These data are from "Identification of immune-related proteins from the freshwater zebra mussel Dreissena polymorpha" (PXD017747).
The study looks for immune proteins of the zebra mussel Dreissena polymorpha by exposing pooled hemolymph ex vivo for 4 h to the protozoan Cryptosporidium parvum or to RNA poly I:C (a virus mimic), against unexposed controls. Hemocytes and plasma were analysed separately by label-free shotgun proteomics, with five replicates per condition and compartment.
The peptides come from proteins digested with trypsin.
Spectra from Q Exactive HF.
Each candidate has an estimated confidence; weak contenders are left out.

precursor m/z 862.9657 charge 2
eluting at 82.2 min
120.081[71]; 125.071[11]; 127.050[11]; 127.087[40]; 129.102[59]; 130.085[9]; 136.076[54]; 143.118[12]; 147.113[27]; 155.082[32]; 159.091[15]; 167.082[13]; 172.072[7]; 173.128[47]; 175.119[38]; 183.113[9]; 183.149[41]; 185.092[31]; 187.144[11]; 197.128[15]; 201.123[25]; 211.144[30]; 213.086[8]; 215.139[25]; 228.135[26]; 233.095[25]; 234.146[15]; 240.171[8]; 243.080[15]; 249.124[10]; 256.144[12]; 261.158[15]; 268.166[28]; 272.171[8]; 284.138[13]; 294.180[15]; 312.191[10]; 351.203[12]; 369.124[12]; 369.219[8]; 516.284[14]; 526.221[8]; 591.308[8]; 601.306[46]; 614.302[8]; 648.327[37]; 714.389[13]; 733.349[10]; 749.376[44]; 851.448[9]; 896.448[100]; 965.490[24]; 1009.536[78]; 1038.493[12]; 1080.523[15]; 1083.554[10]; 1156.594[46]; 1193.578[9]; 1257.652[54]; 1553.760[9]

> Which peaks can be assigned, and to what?
147.113 → y1
234.146 → y2
591.308 → y6
648.327 → y7
749.376 → y8
896.448 → y9
1009.536 → y10
1156.594 → y11
1257.652 → y12
201.123 → b2
129.102 → y1-H2O
130.085 → y1-NH3
183.113 → b2-H2O
173.128 → a2
268.166 → IGP internal
294.180 → PLT-H2O internal
312.191 → PLT internal
120.081 → Imm-F

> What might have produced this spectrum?
SIGPLTFIFTGSGNVSK [99%]

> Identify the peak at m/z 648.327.
Ion y7 is the peak at m/z 648.327: the last 7 residues (GSGNVSK), charge 1+.